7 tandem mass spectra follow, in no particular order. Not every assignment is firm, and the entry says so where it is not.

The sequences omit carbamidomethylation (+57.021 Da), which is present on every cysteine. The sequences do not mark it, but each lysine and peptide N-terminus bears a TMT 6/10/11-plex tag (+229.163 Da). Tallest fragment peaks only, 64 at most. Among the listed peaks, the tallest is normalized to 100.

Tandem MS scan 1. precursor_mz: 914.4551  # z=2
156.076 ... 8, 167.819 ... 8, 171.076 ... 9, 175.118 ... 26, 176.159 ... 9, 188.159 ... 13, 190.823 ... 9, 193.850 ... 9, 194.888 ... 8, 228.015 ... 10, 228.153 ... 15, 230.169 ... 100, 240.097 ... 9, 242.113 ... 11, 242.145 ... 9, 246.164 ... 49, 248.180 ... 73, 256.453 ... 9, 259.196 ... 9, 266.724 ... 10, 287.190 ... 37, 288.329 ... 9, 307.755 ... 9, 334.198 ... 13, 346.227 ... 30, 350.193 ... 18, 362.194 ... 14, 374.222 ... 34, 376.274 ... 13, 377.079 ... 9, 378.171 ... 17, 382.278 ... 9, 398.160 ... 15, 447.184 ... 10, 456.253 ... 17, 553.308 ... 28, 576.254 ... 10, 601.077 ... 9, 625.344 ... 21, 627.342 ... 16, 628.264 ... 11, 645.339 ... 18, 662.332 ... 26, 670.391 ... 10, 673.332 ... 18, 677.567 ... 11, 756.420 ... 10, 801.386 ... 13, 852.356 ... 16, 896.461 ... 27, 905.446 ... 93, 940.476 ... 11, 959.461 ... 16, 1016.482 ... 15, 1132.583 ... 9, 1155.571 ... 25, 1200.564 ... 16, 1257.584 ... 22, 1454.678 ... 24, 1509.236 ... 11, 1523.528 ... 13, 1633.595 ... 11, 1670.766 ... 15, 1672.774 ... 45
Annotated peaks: {"175.118": "y1", "940.476": "y10", "1155.571": "y13", "1454.678": "y16", "287.190": "b1", "374.222": "b2", "673.332": "b5", "801.386": "b7", "959.461": "b9", "1016.482": "b10", "1200.564": "b12", "1257.584": "b13", "259.196": "a1", "346.227": "a2", "645.339": "a5", "905.446": "parent-H2O^2", "242.113": "internal-AGP(+15.99)", "230.169": "cleaved tag"}
Candidate sequences:
  GSP(+15.99)GEAGSAGP(+15.99)AGP(+15.99)P(+15.99)GLR - 0.70

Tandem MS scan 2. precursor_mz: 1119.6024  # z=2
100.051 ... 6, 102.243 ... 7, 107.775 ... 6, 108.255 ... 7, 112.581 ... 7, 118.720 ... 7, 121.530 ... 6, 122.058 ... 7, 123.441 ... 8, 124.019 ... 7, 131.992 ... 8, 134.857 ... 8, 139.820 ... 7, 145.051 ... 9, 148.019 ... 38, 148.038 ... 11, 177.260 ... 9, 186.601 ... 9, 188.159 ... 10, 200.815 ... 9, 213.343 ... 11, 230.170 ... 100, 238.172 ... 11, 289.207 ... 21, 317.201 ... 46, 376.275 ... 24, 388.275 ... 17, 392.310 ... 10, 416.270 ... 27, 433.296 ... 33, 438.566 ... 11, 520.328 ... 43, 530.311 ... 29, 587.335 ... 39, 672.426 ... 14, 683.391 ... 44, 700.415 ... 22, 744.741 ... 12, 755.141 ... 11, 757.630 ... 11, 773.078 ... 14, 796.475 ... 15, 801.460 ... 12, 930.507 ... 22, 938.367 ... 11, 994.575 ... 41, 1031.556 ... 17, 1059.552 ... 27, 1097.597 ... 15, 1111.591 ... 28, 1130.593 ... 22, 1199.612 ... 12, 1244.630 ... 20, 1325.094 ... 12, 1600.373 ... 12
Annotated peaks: {"376.275": "y1", "433.296": "y2", "520.328": "y3", "683.391": "y4", "796.475": "y5", "994.575": "y7", "317.201": "b1", "416.270": "b2", "530.311": "b3", "587.335": "b4", "700.415": "b5", "801.460": "b6", "930.507": "b7", "1059.552": "b8", "1130.593": "b9", "1244.630": "b10", "289.207": "a1", "388.275": "a2", "672.426": "a5", "1031.556": "a8", "230.170": "cleaved tag"}
Candidate sequences:
  SVNGITEEANPTIYSGK - 0.99
Chemical formula: C92[13C]8H162N22[15N]2O33
Bonds covered: 15 of 16
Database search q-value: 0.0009
From protein: Cold shock domain-containing protein E1 (Csde1, Q91W50)
Cleavage: one end was not made by the enzyme
Order not shown by the fragments: P11-T12

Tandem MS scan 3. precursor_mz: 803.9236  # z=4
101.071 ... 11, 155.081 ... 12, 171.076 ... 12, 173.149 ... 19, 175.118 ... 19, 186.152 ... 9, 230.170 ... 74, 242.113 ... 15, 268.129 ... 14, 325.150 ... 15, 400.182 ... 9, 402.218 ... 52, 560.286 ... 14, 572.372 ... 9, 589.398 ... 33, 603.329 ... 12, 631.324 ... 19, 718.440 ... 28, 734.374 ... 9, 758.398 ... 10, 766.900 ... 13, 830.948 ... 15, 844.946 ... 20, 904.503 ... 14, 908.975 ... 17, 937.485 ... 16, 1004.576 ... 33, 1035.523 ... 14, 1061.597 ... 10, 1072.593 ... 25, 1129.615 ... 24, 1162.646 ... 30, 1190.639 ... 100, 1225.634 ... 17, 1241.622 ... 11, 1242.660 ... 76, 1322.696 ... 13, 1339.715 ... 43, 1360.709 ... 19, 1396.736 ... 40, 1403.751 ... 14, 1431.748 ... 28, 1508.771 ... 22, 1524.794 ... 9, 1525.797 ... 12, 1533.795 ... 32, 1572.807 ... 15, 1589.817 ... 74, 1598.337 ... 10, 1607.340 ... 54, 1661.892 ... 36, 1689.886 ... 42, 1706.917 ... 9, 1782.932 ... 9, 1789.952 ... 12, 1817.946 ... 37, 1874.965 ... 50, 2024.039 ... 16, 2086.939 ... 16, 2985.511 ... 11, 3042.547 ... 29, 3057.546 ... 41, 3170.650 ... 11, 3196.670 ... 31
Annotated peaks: no ion series assigned
Candidate sequences: no peptide assigned

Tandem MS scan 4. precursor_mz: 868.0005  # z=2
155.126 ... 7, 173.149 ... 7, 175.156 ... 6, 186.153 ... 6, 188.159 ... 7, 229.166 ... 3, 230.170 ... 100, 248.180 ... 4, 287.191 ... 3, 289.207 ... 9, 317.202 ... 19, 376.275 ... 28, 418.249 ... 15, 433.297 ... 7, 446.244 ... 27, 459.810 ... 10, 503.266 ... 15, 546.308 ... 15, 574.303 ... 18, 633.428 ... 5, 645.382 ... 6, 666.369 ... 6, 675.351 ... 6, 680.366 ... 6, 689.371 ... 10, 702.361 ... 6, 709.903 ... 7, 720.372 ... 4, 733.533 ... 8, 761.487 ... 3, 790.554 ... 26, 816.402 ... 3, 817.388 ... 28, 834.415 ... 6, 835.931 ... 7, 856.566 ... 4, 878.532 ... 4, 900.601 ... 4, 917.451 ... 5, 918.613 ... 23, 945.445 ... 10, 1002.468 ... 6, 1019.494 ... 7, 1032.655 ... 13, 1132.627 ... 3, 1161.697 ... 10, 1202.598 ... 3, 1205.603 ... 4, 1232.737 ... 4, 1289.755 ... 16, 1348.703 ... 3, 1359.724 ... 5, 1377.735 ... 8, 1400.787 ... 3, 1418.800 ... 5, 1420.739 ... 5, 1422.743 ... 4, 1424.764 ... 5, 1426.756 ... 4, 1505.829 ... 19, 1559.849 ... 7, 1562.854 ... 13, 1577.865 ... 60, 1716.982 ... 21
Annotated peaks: {"376.275": "y1", "733.533": "y2", "790.554": "y3", "918.613": "y4", "1032.655": "y5", "1232.737": "y7", "1289.755": "y8", "645.382": "y8^2", "1418.800": "y9", "709.903": "y9^2", "317.202": "b1", "446.244": "b2", "503.266": "b3", "817.388": "b6", "945.445": "b7", "1002.468": "b8", "1359.724": "b9", "680.366": "b9^2", "900.601": "y4-H2O", "1400.787": "y9-H2O", "289.207": "a1", "418.249": "a2", "917.451": "a7", "230.170": "cleaved tag"}
Candidate sequences:
  SEGSP(+15.99)NQGKK - 0.75

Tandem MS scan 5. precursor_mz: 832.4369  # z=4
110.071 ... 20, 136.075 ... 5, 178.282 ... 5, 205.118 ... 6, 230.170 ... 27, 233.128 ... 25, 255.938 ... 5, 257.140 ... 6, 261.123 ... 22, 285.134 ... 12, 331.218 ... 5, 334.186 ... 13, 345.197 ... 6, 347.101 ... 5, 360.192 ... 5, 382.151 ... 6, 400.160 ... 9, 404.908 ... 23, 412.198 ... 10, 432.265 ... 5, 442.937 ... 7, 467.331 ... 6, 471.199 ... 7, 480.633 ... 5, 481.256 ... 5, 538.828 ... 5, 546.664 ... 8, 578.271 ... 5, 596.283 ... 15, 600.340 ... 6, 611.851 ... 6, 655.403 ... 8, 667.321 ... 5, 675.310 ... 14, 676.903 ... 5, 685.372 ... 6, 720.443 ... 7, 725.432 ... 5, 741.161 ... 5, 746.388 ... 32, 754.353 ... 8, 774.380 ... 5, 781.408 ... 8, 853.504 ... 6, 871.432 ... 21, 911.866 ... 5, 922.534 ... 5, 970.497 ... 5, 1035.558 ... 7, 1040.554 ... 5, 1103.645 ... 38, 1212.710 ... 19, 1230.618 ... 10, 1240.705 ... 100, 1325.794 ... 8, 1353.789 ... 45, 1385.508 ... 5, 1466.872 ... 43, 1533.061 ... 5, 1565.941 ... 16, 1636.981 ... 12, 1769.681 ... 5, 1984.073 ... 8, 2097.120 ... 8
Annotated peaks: {"205.118": "y2", "675.310": "y6", "774.380": "y7", "871.432": "y8", "970.497": "y9", "1230.618": "y11", "331.218": "b1", "432.265": "b2", "746.388": "b5", "1103.645": "b6", "1240.705": "b7", "1353.789": "b8", "1466.872": "b9", "1565.941": "b10", "1636.981": "b11", "2097.120": "b15", "611.851": "b7-H2O^2", "725.432": "b9-NH3^2", "1040.554": "b15-NH3^2", "1212.710": "a7", "1325.794": "a8", "233.128": "internal-PY-CO", "257.140": "internal-HF-CO", "261.123": "internal-PY", "285.134": "internal-HF", "334.186": "internal-PVH", "347.101": "internal-CEG", "360.192": "internal-PYV", "400.160": "internal-HFD", "471.199": "internal-HFDA", "481.256": "internal-PVHF", "596.283": "internal-PVHFD", "667.321": "internal-PVHFDA", "110.071": "imm(H)", "136.075": "imm(Y)", "230.170": "cleaved tag"}
Candidate sequences:
  TTQAN(+0.98)KHIIVACEGNPYVPVHFDASV - 0.90
  TTQ(+0.98)ANKHIIVACEGNPYVPVHFDASV - 0.10
Chemical formula: C143[13C]8H234N36[15N]2O44S
Bonds covered: 15 of 25
From protein: Ribonuclease pancreatic (RNASE1, P61823)
Order not shown by the fragments: Q3-N5, C12-N15, P16-Y17, H21-A24, S25-V26

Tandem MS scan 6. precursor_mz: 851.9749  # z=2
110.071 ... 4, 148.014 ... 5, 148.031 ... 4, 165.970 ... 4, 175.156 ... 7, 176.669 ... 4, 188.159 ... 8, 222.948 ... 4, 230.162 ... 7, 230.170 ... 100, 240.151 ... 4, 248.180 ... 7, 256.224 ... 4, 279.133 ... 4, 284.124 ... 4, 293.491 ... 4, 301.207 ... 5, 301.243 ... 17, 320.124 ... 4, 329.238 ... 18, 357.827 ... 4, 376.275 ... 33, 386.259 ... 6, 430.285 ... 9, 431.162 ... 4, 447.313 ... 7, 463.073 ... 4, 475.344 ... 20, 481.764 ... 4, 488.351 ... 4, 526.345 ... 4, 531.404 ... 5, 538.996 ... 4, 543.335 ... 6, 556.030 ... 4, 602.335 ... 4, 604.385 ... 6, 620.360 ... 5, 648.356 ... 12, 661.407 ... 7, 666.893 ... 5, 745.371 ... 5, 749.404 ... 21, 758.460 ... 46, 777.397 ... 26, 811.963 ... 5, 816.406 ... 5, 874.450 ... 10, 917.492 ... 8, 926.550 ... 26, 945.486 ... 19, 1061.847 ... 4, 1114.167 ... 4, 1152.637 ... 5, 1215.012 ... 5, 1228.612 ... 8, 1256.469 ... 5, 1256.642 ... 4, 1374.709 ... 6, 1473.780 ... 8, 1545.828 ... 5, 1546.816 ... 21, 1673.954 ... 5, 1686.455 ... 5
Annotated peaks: {"376.275": "y1", "475.344": "y2", "604.385": "y3", "661.407": "y4", "758.460": "y5", "926.550": "y7", "1374.709": "y10", "329.238": "b1", "430.285": "b2", "648.356": "b3", "777.397": "b4", "874.450": "b5", "945.486": "b6", "1228.612": "b9", "1256.642": "y9-NH3", "301.243": "a1", "620.360": "a3", "749.404": "a4", "917.492": "a6", "284.124": "internal-PGE", "320.124": "internal-TW(+31.99)", "230.170": "cleaved tag"}
Candidate sequences:
  VTW(+31.99)EPAPGEVK - 0.90
Chemical formula: C72[13C]8H125N15[15N]2O23
Bonds covered: 10 of 10
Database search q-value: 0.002
From protein: Collagen alpha-1(XII) chain (Col12a1, Q60847)
Order not shown by the fragments: none

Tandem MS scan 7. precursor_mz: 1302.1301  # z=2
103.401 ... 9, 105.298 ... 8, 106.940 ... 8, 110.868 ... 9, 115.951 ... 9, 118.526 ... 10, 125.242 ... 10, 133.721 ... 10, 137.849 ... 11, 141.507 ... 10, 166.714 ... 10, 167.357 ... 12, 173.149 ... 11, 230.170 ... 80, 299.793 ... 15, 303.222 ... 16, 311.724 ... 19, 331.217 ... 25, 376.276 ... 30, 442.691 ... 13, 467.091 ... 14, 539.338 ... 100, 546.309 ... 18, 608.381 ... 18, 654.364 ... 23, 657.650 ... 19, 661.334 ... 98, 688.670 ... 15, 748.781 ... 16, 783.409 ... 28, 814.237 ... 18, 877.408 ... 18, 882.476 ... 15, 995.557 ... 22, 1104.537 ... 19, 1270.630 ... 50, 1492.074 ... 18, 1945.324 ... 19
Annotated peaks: {"376.276": "y1", "539.338": "y2", "654.364": "y3", "783.409": "y4", "882.476": "y5", "995.557": "y6", "331.217": "b1", "546.309": "b3", "661.334": "b4", "877.408": "b6", "1104.537": "b8", "303.222": "a1", "230.170": "cleaved tag"}
Candidate sequences:
  TSQN(+0.98)SELNNM(+15.99)QDLVEDYK - 0.98
Chemical formula: C103[13C]8H177N25[15N]2O42S
Bonds covered: 11 of 17
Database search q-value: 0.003
From protein: Keratin, type II cytoskeletal 2 epidermal (KRT2, P35908)
Order not shown by the fragments: S2-Q3, S5-E6, L7-N8, N9-D12

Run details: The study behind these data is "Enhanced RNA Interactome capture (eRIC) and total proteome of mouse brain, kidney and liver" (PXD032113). Taxon: Mus musculus. Proteolytic enzyme: trypsin. The data come from Orbitrap Fusion Lumos.